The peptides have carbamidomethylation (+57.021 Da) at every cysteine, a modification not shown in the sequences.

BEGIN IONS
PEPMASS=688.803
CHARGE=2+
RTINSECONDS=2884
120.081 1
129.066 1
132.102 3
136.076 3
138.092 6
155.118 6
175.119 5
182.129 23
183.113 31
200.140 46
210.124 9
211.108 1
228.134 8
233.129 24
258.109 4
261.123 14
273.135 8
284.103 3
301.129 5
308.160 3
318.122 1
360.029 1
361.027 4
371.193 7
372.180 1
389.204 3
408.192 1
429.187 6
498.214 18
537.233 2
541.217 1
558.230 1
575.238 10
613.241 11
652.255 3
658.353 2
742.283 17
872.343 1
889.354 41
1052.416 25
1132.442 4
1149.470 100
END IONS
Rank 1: QVPYFEDYCR
ID confidence: firm, 99%
Close rivals: none
Mods: only the fixed ones
Elemental formula: C62H85N15O19S
Calculated mass: 1375.5867 Da
Matched intensity: 74%
Backbone bonds with an ion: 7 of 9
Measured neutral mass: 1375.591 Da
What each peak is: 1149.470 -> y8; 200.140 -> a2; 889.354 -> y6; 1052.416 -> y7; 233.129 -> internal PY-CO; 498.214 -> y3; 742.283 -> y5; 261.123 -> internal PY; 613.241 -> y4; 575.238 -> y8++; 210.124 -> b2-H2O; 228.134 -> b2; 175.119 -> y1; 1132.442 -> y8-NH3; 136.076 -> imm Y; 308.160 -> b3-NH3; 537.233 -> internal PYFE; 120.081 -> imm F; 318.122 -> y2-NH3; 408.192 -> internal PYF; 211.108 -> b2-NH3

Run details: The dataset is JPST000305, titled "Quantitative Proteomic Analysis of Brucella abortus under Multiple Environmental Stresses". Source organism: Brucella abortus. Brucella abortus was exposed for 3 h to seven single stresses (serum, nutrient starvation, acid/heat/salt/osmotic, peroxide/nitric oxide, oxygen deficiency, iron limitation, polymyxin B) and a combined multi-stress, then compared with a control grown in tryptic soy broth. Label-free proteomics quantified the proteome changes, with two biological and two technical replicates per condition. The sample: strain: 104-M; material: cells. The proteins had been digested by trypsin. The measurements were made on Q Exactive.